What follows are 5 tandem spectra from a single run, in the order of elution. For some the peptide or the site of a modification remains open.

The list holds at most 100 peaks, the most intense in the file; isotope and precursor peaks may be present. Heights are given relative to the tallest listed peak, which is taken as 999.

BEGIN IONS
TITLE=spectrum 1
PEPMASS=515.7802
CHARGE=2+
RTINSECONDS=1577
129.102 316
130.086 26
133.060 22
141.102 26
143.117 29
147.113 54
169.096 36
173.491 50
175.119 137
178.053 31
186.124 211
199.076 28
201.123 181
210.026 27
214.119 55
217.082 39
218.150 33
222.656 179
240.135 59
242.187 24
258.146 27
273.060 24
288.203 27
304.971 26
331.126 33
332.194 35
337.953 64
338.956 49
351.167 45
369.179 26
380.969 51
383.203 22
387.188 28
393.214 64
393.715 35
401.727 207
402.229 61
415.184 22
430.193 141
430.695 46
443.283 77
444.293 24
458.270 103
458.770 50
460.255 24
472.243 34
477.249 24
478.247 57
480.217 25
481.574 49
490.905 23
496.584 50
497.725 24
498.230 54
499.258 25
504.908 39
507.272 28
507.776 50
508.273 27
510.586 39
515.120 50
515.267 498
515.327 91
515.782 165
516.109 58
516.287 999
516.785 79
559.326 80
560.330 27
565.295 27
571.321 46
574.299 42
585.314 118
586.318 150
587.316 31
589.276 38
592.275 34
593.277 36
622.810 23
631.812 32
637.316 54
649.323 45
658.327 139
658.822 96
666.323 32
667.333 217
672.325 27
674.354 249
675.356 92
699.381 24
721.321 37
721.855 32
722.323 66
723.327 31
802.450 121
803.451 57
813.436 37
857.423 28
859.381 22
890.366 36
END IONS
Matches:
- DLKDVQNAK (confidence 0.99)
Precursor error: +0.4 ppm; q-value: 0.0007
Marked peaks: y1-H2O at 129.102 | y1-NH3 at 130.086 | y1 at 147.113 | a2 at 201.123 | y2 at 218.150 | y3 at 332.194 | y7-NH3^2 at 393.214 | y7-NH3^2 iso1 at 393.715 | y7^2 at 401.727 | y7^2 iso1 at 402.229 | y8^2 at 458.270 | y8^2 iso1 at 458.770 | y4 at 460.255 | b4 at 472.243 | precursor-NH3^2 at 507.272 | precursor^2 at 515.782 | y5 at 559.326 | y5 iso1 at 560.330 | b5 at 571.321 | y6 at 674.354 | y6 iso1 at 675.356 | b6 at 699.381 | y7 at 802.450 | y7 iso1 at 803.451

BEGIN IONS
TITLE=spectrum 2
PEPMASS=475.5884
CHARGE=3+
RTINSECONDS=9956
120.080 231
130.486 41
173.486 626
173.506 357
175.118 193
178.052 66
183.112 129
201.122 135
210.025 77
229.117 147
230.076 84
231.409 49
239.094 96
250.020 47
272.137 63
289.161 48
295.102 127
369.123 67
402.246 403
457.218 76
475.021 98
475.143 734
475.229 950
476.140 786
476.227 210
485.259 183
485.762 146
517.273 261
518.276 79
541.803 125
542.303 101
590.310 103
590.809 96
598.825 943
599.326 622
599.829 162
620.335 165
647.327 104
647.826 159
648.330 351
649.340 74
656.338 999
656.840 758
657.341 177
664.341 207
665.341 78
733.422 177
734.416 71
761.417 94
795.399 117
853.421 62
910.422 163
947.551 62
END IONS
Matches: no peptide assigned

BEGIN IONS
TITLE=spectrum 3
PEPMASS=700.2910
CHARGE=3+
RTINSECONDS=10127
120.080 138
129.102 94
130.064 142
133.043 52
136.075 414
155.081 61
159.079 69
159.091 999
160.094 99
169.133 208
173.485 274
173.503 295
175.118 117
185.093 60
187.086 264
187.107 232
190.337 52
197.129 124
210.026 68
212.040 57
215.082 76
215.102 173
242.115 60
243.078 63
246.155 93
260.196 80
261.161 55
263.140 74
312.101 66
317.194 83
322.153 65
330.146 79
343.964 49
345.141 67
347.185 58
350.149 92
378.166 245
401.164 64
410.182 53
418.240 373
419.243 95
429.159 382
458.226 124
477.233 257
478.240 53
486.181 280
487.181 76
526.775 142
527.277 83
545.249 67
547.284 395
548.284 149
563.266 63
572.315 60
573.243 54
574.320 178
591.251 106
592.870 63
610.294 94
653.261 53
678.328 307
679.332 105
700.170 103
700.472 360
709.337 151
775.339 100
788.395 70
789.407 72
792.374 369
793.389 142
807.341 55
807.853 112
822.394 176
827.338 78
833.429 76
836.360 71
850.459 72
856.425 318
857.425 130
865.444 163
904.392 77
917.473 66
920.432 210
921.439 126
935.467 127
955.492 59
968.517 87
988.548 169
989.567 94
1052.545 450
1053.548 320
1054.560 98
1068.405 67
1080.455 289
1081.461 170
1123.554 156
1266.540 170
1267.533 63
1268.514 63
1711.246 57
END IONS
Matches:
- C(pyrocam)VWGPSYWC(cam)QNMETAAR (confidence 0.75)
Marked peaks: immonium C(cam) at 133.043 | immonium Y at 136.075 | immonium W at 159.091 | immonium W iso1 at 160.094 | y1 at 175.118 | a2 at 215.082 | internal GPS at 242.115 | b2 at 243.078 | y2 at 246.155 | y3 at 317.194 | a3 at 401.164 | y4 at 418.240 | y4 iso1 at 419.243 | b3 at 429.159 | b4 at 486.181 | b4 iso1 at 487.181 | y5 at 547.284 | y5 iso1 at 548.284 | y6 at 678.328 | y6 iso1 at 679.332 | y7-NH3 at 775.339 | y7 at 792.374 | y13^2 at 807.341 | y14-NH3^2 at 827.338 | y8 at 920.432 | y8 iso1 at 921.439 | y9 at 1080.455 | y9 iso1 at 1081.461 | y10 at 1266.540 | y10 iso1 at 1267.533

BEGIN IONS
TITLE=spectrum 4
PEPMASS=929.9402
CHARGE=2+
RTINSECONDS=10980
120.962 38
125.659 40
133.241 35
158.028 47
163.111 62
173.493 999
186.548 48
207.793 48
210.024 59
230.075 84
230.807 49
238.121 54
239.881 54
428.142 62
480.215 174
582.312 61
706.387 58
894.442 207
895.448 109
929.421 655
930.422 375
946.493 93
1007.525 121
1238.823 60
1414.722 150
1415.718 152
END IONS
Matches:
- N(deam)GGQSPYFIGMLISMDK (confidence 0.85)
Precursor error: +0.9 ppm
Marked peaks: b3 at 230.075 | b5-NH3 at 428.142 | y4 at 480.215 | y6 at 706.387 | y8 at 894.442 | y8 iso1 at 895.448 | y9 at 1007.525 | y12 at 1414.722 | y12 iso1 at 1415.718

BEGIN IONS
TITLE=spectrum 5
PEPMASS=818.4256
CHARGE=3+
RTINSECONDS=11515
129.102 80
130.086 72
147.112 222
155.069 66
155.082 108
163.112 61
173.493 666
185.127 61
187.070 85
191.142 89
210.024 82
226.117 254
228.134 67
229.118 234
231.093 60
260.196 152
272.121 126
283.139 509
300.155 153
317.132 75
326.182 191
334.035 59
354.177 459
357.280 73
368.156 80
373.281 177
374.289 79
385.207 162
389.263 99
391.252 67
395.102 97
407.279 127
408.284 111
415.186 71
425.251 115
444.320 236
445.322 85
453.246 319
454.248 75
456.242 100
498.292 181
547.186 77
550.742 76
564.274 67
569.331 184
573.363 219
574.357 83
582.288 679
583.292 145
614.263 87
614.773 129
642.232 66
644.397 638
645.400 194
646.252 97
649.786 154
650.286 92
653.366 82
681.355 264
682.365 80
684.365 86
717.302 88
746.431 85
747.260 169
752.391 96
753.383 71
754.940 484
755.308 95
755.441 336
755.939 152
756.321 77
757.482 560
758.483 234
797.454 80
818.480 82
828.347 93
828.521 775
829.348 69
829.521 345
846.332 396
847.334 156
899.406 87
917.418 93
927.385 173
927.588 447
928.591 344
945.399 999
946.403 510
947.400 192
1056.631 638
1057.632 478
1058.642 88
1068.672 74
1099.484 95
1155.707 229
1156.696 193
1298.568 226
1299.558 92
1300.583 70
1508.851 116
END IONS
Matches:
- N(deam)AIDDGC(cam)VVPGAGAVEVALAEALIK (confidence 0.98)
Precursor error: +1.2 ppm; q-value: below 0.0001
Marked peaks: y1-H2O at 129.102 | y1-NH3 at 130.086 | y1 at 147.112 | internal PG at 155.082 | internal AI at 185.127 | b2 at 187.070 | internal PGA at 226.117 | internal GAV at 228.134 | internal ID at 229.118 | y2 at 260.196 | internal PGAG at 283.139 | b3 at 300.155 | internal PGAGA at 354.177 | y3 at 373.281 | internal ALAE at 385.207 | b4 at 415.186 | y4 at 444.320 | y4 iso1 at 445.322 | internal PGAGAV at 453.246 | internal PGAGAV iso1 at 454.248 | y5 at 573.363 | y6 at 644.397 | y6 iso1 at 645.400 | y16-NH3^2 at 746.431 | b7 at 747.260 | y16^2 at 754.940 | y16^2 iso1 at 755.441 | y16^2 iso2 at 755.939 | y7 at 757.482 | y7 iso1 at 758.483 | y8 at 828.521 | y8 iso1 at 829.521 | b8 at 846.332 | b8 iso1 at 847.334 | b9-H2O at 927.385 | y9 at 927.588 | y9 iso1 at 928.591 | b9 at 945.399 | b9 iso1 at 946.403 | b9 iso2 at 947.400 | y10 at 1056.631 | y10 iso1 at 1057.632 | y10 iso2 at 1058.642 | b11 at 1099.484 | y11 at 1155.707 | b14 at 1298.568 | y16 at 1508.851

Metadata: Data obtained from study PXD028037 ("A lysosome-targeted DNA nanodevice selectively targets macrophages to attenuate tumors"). The sample originates from Mus musculus. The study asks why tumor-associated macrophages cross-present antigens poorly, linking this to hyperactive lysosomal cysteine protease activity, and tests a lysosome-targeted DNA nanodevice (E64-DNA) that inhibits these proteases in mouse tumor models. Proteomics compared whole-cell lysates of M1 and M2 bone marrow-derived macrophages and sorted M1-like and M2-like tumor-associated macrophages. Peptides were generated by digestion with trypsin. MS instrument: Orbitrap Fusion Lumos | fragmentation: HCD.